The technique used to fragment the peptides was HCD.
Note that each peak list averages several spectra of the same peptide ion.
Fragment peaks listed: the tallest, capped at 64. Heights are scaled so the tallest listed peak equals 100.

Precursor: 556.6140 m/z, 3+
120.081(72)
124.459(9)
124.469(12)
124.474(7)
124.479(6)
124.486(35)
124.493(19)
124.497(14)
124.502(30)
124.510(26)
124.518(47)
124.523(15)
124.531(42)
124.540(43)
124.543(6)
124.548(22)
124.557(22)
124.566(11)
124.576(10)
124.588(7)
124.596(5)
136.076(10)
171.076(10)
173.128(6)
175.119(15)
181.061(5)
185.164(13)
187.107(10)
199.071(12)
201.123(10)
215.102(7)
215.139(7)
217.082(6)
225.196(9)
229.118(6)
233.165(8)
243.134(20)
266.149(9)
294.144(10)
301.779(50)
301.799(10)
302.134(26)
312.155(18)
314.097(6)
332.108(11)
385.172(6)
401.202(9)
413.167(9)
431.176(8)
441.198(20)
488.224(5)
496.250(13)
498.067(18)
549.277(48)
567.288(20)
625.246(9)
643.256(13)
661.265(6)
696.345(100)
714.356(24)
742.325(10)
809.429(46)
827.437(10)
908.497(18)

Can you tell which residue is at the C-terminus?
Arginine, symbol R.

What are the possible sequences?
E(-18.01)SLESDVVIFATGYR
Chance of being right: 99%

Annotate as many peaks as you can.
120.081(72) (Imm-F)
124.459(9) (n/a)
124.469(12) (n/a)
124.474(7) (n/a)
124.479(6) (n/a)
124.486(35) (n/a)
124.493(19) (n/a)
124.497(14) (n/a)
124.502(30) (n/a)
124.510(26) (n/a)
124.518(47) (n/a)
124.523(15) (n/a)
124.531(42) (n/a)
124.540(43) (n/a)
124.543(6) (n/a)
124.548(22) (n/a)
124.557(22) (n/a)
124.566(11) (n/a)
124.576(10) (n/a)
124.588(7) (n/a)
124.596(5) (n/a)
136.076(10) (Imm-Y)
171.076(10) (a(2))
173.128(6) (internal-SL-CO)
175.119(15) (y(1))
181.061(5) (b(2)-H2O)
185.164(13) (n/a)
187.107(10) (internal-DV-CO)
199.071(12) (b(2))
201.123(10) (internal-SL)
215.102(7) (internal-DV)
215.139(7) (internal-LE-CO)
217.082(6) (internal-ES)
225.196(9) (n/a)
229.118(6) (n/a)
233.165(8) (n/a)
243.134(20) (internal-LE)
266.149(9) (n/a)
294.144(10) (b(3)-H2O)
301.779(50) (n/a)
301.799(10) (n/a)
302.134(26) (internal-SDV)
312.155(18) (b(3))
314.097(6) (internal-ESD-H2O)
332.108(11) (internal-ESD)
385.172(6) (n/a)
401.202(9) (internal-SDVV)
413.167(9) (n/a)
431.176(8) (internal-ESDV)
441.198(20) (b(4))
488.224(5) (n/a)
496.250(13) (y(4))
498.067(18) (n/a)
549.277(48) (y(5)-H2O)
567.288(20) (y(5))
625.246(9) (b(6)-H2O)
643.256(13) (b(6))
661.265(6) (n/a)
696.345(100) (y(6)-H2O)
714.356(24) (y(6))
742.325(10) (b(7))
809.429(46) (y(7)-H2O)
827.437(10) (y(7))
908.497(18) (y(8)-H2O)

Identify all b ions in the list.
b2, b3, b4, b6 and b7.

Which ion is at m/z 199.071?
That's b(2) at m/z 199.071, in other words the first 2 residues (ES), charge 1+.

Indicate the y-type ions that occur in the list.
y1, y4, y5, y6 and y7.